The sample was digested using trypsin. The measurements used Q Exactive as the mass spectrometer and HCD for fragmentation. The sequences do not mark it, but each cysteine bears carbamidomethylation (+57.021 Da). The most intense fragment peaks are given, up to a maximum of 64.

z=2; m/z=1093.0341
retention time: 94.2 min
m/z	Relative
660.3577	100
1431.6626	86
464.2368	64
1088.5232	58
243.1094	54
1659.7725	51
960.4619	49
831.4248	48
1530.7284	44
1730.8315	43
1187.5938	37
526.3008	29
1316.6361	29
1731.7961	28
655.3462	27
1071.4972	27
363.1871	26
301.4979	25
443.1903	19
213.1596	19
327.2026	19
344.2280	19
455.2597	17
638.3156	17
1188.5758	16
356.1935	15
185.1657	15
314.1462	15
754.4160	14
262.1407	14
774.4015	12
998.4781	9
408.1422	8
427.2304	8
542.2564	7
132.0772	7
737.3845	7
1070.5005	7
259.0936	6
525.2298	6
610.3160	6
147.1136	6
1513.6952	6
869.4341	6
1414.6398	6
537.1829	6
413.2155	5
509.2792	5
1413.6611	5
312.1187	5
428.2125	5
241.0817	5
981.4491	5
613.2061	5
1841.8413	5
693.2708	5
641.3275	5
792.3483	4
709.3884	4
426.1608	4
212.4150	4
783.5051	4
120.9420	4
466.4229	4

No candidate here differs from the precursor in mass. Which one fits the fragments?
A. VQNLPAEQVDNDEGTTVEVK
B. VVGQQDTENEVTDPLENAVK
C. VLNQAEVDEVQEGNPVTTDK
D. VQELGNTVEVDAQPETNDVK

The peptide is VLNQAEVDEVQEGNPVTTDK (C).

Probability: 0.99
Ions assigned: 147.1136 is y1, 185.1657 is a2, 213.1596 is b2, 243.1094 is int. NQ, 262.1407 is y2, 314.1462 is int. NQA, 327.2026 is b3, 356.1935 is int. LNQ, 363.1871 is y3, 427.2304 is int. LNQA, 428.2125 is int. QAEV, 443.1903 is int. NQAE, 455.2597 is b4, 464.2368 is y4, 509.2792 is b5-NH3, 526.3008 is b5, 638.3156 is b6-NH3, 655.3462 is b6, 660.3577 is y6, 737.3845 is b7-NH3, 754.4160 is b7, 774.4015 is y7, 831.4248 is y8, 869.4341 is b8, 960.4619 is y9, 981.4491 is b9-NH3, 998.4781 is b9, 1070.5005 is y10-H2O, 1071.4972 is y10-NH3, 1088.5232 is y10, 1187.5938 is y11, 1316.6361 is y12, 1413.6611 is y13-H2O, 1414.6398 is y13-NH3, 1431.6626 is y13, 1513.6952 is y14-NH3, 1530.7284 is y14, 1659.7725 is y15, 1730.8315 is y16, 1841.8413 is y17-NH3